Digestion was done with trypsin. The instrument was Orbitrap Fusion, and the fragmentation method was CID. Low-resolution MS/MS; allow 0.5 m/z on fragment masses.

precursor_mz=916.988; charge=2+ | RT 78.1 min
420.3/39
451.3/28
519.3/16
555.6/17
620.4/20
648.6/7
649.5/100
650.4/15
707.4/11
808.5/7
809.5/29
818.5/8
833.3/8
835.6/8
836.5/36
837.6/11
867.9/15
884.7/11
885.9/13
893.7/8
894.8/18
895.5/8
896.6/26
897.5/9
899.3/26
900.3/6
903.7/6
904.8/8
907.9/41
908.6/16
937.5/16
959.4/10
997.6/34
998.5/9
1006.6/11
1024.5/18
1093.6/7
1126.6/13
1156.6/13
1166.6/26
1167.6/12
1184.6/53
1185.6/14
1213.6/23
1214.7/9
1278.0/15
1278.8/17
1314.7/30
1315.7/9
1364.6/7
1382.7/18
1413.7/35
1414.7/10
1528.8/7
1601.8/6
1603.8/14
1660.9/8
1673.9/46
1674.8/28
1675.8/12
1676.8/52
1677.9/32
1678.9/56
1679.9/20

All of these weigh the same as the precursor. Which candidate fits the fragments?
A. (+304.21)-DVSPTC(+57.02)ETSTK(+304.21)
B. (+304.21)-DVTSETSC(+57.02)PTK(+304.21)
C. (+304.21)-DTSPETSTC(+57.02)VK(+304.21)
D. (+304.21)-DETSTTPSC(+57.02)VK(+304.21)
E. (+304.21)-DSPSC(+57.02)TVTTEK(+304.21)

Option B, (+304.21)-DVTSETSC(+57.02)PTK(+304.21). Count of matched b and y ions: 8 for A, 18 for B, 5 for C, 7 for D and 5 for E.

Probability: 0.99
Peak identities:
451.3 → y1 +K(+304.21)
649.5 → y3 +PT
809.5 → y4 +C(+57.02)
896.6 → y5 +S
997.6 → y6 +T
1126.6 → y7 +E
1213.6 → y8 +S
1314.7 → y9 +T
1413.7 → y10 +V
420.3 → b1 +(+304.21)-D
519.3 → b2 +V
620.4 → b3 +T
836.5 → b5 +SE
937.5 → b6 +T
1024.5 → b7 +S
1184.6 → b8 +C(+57.02)
1382.7 → b10 +PT
818.5 → b5-H2O
1006.6 → b7-H2O
1166.6 → b8-H2O
1364.6 → b10-H2O
808.5 → a5
1156.6 → a8
707.4 → b4 or y10 2+
907.9 → parent-H2O 2+
650.4 → y3 isotope
837.6 → b5 isotope
897.5 → y5 isotope
998.5 → y6 isotope
1167.6 → b8-H2O isotope
1185.6 → b8 isotope
1214.7 → y8 isotope
1315.7 → y9 isotope
1414.7 → y10 isotope